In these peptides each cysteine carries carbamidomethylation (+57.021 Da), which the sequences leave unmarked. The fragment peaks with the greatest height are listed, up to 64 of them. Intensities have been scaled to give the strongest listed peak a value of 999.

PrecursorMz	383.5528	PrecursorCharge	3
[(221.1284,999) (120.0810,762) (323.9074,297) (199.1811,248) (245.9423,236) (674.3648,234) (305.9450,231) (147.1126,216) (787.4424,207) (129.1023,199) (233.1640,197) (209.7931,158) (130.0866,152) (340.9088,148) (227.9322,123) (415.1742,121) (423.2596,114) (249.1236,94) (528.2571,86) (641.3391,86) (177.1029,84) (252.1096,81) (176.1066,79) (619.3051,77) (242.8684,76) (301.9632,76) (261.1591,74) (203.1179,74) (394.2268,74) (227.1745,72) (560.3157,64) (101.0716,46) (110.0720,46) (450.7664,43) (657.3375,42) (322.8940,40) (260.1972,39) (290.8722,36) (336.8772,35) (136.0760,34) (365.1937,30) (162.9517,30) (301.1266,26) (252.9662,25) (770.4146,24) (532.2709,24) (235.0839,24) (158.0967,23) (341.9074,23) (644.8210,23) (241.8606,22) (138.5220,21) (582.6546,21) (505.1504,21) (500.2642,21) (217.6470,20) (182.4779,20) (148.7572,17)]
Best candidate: TFLLNHYLK
Conf.: confident, 99%
PTMs: none
Elemental formula: C56H85N13O13
Theoretical neutral mass: 1147.6390 Da
Precursor error: -2.1 ppm
Explained intensity: 66%
Cleavages seen: 7 of 8
Neutral mass: 1147.637 Da
Peptide ends: one end was not made by the enzyme
Stretches of unproven order: T1-F2
Explained peaks:
[(221.1284,999)[a(2)] (120.0810,762)[Imm-F] (323.9074,297)[unassigned] (199.1811,248)[int. LL-CO] (245.9423,236)[unassigned] (674.3648,234)[y(5)] (305.9450,231)[unassigned] (147.1126,216)[y(1)] (787.4424,207)[y(6)] (129.1023,199)[y(1)-H2O] (233.1640,197)[int. FL-CO] (209.7931,158)[unassigned] (130.0866,152)[y(1)-NH3] (340.9088,148)[unassigned] (227.9322,123)[unassigned] (415.1742,121)[int. NHY] (423.2596,114)[y(3)] (249.1236,94)[b(2)] (528.2571,86)[int. LNHY] (641.3391,86)[unassigned] (177.1029,84)[unassigned] (252.1096,81)[int. NH] (176.1066,79)[unassigned] (619.3051,77)[unassigned] (242.8684,76)[unassigned] (301.9632,76)[unassigned] (261.1591,74)[int. FL] (203.1179,74)[unassigned] (394.2268,74)[y(6)^2] (227.1745,72)[int. LL] (560.3157,64)[y(4)] (101.0716,46)[unassigned] (110.0720,46)[Imm-H] (450.7664,43)[y(7)^2] (657.3375,42)[y(5)-NH3] (322.8940,40)[unassigned] (260.1972,39)[y(2)] (290.8722,36)[unassigned] (336.8772,35)[unassigned] (136.0760,34)[Imm-Y] (365.1937,30)[int. LNH] (162.9517,30)[unassigned] (301.1266,26)[int. HY] (252.9662,25)[unassigned] (770.4146,24)[y(6)-NH3] (532.2709,24)[unassigned] (235.0839,24)[unassigned] (158.0967,23)[unassigned] (341.9074,23)[unassigned] (644.8210,23)[unassigned] (241.8606,22)[unassigned] (138.5220,21)[unassigned] (582.6546,21)[unassigned] (505.1504,21)[unassigned] (500.2642,21)[unassigned] (217.6470,20)[unassigned] (182.4779,20)[unassigned] (148.7572,17)[unassigned]]

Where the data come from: The sample was taken from Arabidopsis thaliana. Sample details: strain: Columbia-0; genotype: wild type. Cleaved with trypsin. Fragmentation was carried out by HCD, with Q Exactive HF as the instrument.